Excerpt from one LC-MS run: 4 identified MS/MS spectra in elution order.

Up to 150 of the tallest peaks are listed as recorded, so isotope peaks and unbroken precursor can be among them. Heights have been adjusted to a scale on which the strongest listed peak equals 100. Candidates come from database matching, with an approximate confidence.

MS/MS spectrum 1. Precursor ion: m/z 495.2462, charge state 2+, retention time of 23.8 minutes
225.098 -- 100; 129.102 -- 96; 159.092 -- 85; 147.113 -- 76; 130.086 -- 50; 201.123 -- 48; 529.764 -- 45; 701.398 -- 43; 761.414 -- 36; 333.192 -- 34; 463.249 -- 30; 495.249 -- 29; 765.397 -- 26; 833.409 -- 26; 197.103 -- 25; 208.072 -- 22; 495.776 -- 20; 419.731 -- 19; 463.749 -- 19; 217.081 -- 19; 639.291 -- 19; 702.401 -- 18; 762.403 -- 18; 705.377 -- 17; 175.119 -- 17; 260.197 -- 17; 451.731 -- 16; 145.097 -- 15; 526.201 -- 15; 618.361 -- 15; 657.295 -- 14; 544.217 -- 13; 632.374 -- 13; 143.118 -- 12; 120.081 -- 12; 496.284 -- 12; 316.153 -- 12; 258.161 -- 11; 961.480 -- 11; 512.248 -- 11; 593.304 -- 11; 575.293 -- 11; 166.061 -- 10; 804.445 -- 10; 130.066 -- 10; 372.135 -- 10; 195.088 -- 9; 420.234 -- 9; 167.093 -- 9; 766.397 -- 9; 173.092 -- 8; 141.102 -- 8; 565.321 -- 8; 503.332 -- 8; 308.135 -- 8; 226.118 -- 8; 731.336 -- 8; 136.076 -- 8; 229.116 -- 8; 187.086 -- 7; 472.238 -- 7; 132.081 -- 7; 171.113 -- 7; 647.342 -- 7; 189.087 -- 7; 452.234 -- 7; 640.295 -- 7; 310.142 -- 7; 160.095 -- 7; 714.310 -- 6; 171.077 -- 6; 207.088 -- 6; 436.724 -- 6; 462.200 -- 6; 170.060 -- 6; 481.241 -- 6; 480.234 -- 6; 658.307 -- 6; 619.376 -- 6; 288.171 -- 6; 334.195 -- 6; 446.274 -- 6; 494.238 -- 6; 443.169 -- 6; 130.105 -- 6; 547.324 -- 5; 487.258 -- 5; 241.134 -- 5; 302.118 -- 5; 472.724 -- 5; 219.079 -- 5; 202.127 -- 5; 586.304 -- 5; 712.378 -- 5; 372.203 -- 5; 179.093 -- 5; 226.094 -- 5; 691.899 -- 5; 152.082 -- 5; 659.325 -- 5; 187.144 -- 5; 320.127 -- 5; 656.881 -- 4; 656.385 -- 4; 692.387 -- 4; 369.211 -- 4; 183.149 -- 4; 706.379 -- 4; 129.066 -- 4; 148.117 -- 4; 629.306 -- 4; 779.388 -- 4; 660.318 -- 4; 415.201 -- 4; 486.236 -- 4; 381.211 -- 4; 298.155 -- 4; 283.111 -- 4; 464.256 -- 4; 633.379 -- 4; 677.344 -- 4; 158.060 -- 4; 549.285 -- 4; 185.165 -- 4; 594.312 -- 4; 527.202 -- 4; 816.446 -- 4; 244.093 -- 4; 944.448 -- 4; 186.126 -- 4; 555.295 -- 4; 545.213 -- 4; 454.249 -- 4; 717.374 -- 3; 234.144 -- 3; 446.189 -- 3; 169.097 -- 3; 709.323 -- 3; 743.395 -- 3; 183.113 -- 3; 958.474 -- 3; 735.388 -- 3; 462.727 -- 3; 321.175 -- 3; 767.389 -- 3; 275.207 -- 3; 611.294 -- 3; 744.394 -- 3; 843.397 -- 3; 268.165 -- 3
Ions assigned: b(2) 225.098; y(1)-H2O 129.102; W immonium 159.092; y(1) 147.113; y(1)-NH3 130.086; y(6)-CH4SO 701.398; y(2) 333.192; p-CH4SO++ 463.249; p++ 495.249; y(6) 765.397; a(2) 197.103; y(7)-CH4SO++ 419.731; p-CH4SO++ isotope 463.749; b(6)-H2O 639.291; y(6)-CH4SO isotope 702.401; y(7)++ 451.731; y(5) 618.361; b(5) 544.217; b(6)-CH4SO 593.304; b(3) 372.135; y(7)-CH4SO++ isotope 420.234; y(6) isotope 766.397; b(3)-CH4SO 308.135; y(7)++ isotope 452.234; b(6)-H2O isotope 640.295; W immonium isotope 160.095; b(2)-H2O 207.088; y(2) isotope 334.195; y(3) 446.274; b(4) 443.169; y(1)-H2O isotope 130.105; y(4) 547.324; internal M(ox)AT-H2O 302.118; internal M(ox)AT 320.127; y(1) isotope 148.117; b(7)-CH4SO 779.388; b(6)-CH4SO isotope 594.312
Suggested sequence: SHM(ox)ATLWK - 0.99
Elemental formula: C44H68N12O12S | Theoretical neutral mass: 988.4800 Da | Stretches of unproven order: none

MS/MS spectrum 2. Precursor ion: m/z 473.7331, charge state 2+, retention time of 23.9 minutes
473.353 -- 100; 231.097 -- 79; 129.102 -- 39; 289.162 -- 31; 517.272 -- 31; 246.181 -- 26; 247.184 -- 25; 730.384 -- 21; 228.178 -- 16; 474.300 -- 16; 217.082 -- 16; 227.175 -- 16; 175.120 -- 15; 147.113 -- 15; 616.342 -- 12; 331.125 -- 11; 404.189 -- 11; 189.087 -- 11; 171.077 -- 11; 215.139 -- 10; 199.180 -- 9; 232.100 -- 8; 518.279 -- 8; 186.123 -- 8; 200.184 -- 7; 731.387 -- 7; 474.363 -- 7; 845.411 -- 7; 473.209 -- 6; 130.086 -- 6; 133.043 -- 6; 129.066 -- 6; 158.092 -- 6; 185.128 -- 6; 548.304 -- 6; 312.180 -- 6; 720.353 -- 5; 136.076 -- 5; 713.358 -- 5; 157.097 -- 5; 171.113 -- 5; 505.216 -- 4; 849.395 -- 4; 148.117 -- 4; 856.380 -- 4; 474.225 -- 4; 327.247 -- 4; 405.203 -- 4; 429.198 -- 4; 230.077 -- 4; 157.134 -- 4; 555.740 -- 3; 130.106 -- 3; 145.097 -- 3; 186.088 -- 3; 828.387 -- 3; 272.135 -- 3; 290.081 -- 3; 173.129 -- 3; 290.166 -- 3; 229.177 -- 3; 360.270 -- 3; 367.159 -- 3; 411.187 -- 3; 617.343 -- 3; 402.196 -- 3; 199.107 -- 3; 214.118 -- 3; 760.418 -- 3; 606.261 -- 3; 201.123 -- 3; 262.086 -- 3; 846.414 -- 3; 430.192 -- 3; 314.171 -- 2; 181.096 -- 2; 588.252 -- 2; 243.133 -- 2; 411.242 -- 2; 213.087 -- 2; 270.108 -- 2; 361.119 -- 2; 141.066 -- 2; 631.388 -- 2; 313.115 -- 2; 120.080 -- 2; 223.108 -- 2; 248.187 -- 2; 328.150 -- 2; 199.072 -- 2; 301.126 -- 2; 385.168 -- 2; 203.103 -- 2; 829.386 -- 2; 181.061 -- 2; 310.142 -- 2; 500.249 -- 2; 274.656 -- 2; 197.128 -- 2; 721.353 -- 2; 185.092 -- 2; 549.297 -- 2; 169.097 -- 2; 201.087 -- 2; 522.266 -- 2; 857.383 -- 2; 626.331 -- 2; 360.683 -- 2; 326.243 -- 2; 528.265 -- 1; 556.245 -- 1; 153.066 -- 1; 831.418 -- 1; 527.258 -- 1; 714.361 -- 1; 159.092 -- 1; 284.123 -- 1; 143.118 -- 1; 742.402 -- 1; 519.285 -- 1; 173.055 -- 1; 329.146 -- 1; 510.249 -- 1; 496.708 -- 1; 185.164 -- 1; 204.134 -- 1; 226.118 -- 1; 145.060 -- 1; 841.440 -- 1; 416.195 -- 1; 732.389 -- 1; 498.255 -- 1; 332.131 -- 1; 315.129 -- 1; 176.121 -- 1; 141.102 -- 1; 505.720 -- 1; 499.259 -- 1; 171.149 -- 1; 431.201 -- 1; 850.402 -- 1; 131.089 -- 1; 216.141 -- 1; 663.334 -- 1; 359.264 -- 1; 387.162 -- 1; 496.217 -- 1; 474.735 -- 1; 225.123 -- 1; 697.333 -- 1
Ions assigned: y(2) 289.162; y(4) 517.272; y(6) 730.384; b(2) 217.082; y(1) 175.120; y(5) 616.342; b(3) 331.125; y(3) 404.189; a(2) 189.087; y(4) isotope 518.279; y(6) isotope 731.387; y(7) 845.411; y(1)-NH3 158.092; y(6)-NH3 713.358; y(7)-NH3 828.387; y(2)-NH3 272.135; y(2) isotope 290.166; y(5) isotope 617.343; a(4) 402.196; y(7) isotope 846.414; b(4) 430.192; b(3)-H2O 313.115; b(2)-H2O 199.072; y(7)-NH3 isotope 829.386; y(4)-NH3 500.249; y(6)-NH3 isotope 714.361; y(4) 2nd isotope 519.285; internal DNV 329.146; y(6) 2nd isotope 732.389; b(3) isotope 332.131; y(1) isotope 176.121; y(4)-H2O 499.259; y(3)-NH3 387.162
Suggested sequence: TDNVLDNR - 0.99
Elemental formula: C37H63N13O16 | Theoretical neutral mass: 945.4516 Da | Stretches of unproven order: none

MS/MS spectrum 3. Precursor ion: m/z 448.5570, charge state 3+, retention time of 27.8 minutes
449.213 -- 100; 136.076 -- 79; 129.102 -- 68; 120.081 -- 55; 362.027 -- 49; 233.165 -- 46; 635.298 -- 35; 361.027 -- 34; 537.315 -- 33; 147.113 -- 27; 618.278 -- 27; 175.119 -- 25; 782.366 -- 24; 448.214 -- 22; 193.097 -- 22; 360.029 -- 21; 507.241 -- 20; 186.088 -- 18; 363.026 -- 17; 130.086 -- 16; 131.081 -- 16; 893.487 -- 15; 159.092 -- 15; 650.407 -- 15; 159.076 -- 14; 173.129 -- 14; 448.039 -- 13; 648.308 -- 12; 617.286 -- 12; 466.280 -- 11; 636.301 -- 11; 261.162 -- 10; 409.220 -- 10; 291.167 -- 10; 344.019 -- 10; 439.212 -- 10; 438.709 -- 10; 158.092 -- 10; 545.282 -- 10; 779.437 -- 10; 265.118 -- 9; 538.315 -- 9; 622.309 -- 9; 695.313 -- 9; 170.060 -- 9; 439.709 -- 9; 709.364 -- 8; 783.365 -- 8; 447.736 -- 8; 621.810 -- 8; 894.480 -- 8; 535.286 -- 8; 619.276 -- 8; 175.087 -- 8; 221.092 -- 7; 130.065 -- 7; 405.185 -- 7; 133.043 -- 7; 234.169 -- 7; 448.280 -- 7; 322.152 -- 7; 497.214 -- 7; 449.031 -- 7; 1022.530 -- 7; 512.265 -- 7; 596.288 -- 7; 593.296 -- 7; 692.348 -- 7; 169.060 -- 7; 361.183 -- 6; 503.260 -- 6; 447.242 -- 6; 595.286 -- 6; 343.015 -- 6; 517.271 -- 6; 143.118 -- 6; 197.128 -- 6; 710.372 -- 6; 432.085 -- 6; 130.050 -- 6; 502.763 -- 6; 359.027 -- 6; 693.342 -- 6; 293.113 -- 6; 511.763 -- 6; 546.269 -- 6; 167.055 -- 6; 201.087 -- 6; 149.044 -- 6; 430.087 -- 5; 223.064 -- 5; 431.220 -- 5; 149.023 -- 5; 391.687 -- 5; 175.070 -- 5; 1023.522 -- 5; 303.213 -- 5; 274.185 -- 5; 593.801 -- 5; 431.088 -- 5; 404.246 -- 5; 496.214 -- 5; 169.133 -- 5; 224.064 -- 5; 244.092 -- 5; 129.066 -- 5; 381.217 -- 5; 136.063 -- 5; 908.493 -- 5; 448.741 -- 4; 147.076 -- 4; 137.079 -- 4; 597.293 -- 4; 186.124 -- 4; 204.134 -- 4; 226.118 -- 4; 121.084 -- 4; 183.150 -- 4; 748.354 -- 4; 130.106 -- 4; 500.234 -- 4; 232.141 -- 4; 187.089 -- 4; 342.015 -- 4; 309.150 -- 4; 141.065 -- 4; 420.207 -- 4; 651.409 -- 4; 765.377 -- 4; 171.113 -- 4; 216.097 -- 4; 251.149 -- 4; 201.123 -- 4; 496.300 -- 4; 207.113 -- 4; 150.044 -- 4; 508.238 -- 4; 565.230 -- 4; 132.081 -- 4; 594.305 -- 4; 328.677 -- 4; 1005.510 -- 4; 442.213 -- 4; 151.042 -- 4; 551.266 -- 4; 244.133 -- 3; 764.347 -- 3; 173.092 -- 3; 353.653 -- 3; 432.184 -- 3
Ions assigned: Y immonium 136.076; y(1)-H2O 129.102; y(4) 537.315; y(1) 147.113; y(1)-NH3 130.086; a(2) 131.081; y(7) 893.487; y(5) 650.407; b(2) 159.076; y(3) 466.280; y(6) 779.437; y(4) isotope 538.315; y(10)++ isotope 622.309; y(10)++ 621.810; y(8) 1022.530; y(8)++ isotope 512.265; y(9)++ 593.296; y(8)-NH3++ 503.260; y(8)-H2O++ 502.763; y(8)++ 511.763; y(2) 303.213; y(9)++ isotope 593.801; y(6)-H2O++ 381.217; Y immonium isotope 137.079; b(2)-H2O 141.065; y(5) isotope 651.409; b(5) 565.230; y(9)++ 2nd isotope 594.305; y(8)-NH3 1005.510
Suggested sequence: TGYENELAYRK - 0.99
Elemental formula: C59H90N16O20 | Theoretical neutral mass: 1342.6517 Da | Stretches of unproven order: none

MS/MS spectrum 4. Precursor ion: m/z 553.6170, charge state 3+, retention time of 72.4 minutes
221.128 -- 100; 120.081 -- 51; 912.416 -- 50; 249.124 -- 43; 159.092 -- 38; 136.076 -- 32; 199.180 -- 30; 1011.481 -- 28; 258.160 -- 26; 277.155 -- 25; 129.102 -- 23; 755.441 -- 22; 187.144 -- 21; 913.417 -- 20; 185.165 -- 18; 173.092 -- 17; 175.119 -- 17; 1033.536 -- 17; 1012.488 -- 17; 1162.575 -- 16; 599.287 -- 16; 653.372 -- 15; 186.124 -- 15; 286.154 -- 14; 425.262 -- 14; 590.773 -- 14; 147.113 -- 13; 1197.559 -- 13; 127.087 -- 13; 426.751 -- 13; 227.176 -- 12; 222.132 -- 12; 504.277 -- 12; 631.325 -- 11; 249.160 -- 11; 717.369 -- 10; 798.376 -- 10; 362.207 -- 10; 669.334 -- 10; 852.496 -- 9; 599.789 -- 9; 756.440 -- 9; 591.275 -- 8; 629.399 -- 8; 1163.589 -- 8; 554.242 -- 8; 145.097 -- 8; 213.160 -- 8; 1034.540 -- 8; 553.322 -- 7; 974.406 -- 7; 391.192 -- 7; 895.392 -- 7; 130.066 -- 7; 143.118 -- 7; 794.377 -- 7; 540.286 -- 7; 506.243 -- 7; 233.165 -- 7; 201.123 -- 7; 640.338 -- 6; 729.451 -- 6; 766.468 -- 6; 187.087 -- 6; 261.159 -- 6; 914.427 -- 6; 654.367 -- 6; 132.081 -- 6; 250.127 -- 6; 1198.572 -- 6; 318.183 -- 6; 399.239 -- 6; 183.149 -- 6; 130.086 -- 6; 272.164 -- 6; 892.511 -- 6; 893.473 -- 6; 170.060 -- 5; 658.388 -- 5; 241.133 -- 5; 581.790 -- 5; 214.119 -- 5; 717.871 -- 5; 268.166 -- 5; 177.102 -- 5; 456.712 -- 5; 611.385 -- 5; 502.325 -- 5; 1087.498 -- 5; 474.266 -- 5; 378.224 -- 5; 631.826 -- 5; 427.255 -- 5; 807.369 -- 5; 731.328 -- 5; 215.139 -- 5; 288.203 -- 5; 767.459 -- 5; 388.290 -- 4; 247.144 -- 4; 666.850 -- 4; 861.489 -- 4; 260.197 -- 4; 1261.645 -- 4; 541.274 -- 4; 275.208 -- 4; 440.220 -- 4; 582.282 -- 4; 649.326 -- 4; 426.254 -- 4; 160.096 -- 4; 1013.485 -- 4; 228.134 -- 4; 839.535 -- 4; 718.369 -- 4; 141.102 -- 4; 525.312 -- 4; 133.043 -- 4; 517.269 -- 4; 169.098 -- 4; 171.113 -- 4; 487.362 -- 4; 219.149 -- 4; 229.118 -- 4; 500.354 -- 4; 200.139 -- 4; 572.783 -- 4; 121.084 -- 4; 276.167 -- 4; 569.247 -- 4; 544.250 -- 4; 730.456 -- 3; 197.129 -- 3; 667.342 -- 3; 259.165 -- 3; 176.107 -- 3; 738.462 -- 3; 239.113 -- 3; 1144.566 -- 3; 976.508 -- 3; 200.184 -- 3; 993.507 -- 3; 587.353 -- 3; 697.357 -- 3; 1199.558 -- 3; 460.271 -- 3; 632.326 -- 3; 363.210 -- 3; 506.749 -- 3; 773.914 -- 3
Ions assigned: a(2) 221.128; F immonium 120.081; y(7) 912.416; b(2) 249.124; W immonium 159.092; y(8) 1011.481; y(7) isotope 913.417; y(1) 175.119; y(8) isotope 1012.488; y(9)++ 599.287; y(3) 425.262; y(9)-NH3++ 590.773; y(9) 1197.559; a(2) isotope 222.132; y(6) 798.376; b(3) 362.207; y(5) 669.334; y(9)++ isotope 599.789; y(9)-NH3++ isotope 591.275; y(7)-NH3 895.392; y(4) 540.286; y(8)++ 506.243; y(7) 2nd isotope 914.427; b(2) isotope 250.127; y(9) isotope 1198.572; internal LVW 399.239; y(7)++ 456.712; y(2) 288.203; W immonium isotope 160.096; y(8) 2nd isotope 1013.485; F immonium isotope 121.084; b(3) isotope 363.210; y(8)++ isotope 506.749
Suggested sequence: TFLVWVNEEDHLR at M+1 - 0.90
Elemental formula: C76H112N20O22 | Theoretical neutral mass: 1656.8260 Da | Stretches of unproven order: T1-F2
Another precursor seems to contribute: ILTAVEGDC(cam)DVVLKK [z=3] - y(1) 147.113; b(2) 227.176; y(2) 275.208; y(3) 388.290; y(4) 487.362; y(7) 861.489; y(8) 976.508; y(9) 1033.536; y(10) 1162.575; y(11) 1261.645

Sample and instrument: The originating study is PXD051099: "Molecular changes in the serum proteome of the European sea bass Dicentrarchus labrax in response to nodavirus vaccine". The sample was prepared from Dicentrarchus labrax. The sample: material: blood serum. Proteins were digested with trypsin. Instrument = Orbitrap Exploris 480.